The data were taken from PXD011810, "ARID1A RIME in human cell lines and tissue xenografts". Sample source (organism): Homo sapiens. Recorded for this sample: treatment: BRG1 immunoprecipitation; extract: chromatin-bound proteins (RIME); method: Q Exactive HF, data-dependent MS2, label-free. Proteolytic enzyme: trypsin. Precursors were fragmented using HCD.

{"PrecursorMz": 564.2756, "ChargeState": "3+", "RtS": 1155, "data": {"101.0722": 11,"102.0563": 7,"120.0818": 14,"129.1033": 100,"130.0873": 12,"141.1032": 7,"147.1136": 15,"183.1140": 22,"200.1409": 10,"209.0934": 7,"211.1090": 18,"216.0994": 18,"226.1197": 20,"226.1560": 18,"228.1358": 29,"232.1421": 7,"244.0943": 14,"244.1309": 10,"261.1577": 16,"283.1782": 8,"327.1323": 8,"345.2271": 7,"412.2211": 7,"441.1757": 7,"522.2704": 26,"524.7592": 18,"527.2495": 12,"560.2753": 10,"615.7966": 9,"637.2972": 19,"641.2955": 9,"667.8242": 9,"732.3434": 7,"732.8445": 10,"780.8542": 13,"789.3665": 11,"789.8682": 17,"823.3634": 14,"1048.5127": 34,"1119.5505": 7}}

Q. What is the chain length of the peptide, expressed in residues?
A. A total of 15 residues.

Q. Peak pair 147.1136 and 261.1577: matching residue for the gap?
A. A residue mass of 114.0429, that of asparagine (N), matches the observed gap of 114.0441.

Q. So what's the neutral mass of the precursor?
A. Multiplying (m/z − 1.00728) by 3 gives a neutral mass of 1689.805 Da.

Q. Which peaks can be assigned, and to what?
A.
y(1)	147.1136
y(2)	261.1577
y(4)	522.2704
y(5)	637.2972
y(7)	823.3634
y(9)	1048.5127
y(9)^2	524.7592
y(10)	1119.5505
y(10)^2	560.2753
y(12)^2	667.8242
y(13)^2	732.3434
y(14)^2	789.3665
b(2)	228.1358
y(1)-H2O	129.1033
y(1)-NH3	130.0873
y(2)-NH3	244.1309
y(11)-NH3^2	615.7966
y(14)-NH3^2	780.8542
b(2)-NH3	211.1090
a(2)	200.1409
internal SQ	216.0994
internal PK	226.1560
internal NE	244.0943
internal PKAD	412.2211
internal PKADN(+0.98)	527.2495
internal PKADN(+0.98)N	641.2955
imm(Q)	101.0722
imm(E)	102.0563
imm(F)	120.0818
y(13)^2 M+1	732.8445
y(14)^2 M+1	789.8682

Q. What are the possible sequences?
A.
1. LNESQAPKADN(+0.98)NFNK (fairly high)

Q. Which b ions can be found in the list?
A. b2.

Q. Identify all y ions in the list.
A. y1, y2, y4, y5, y7, y9, y10, y12, y13 and y14.

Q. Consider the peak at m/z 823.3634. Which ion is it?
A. Peak at m/z 823.3634, assigned y(7): the last 7 residues (ADNNFNK), charge 1+.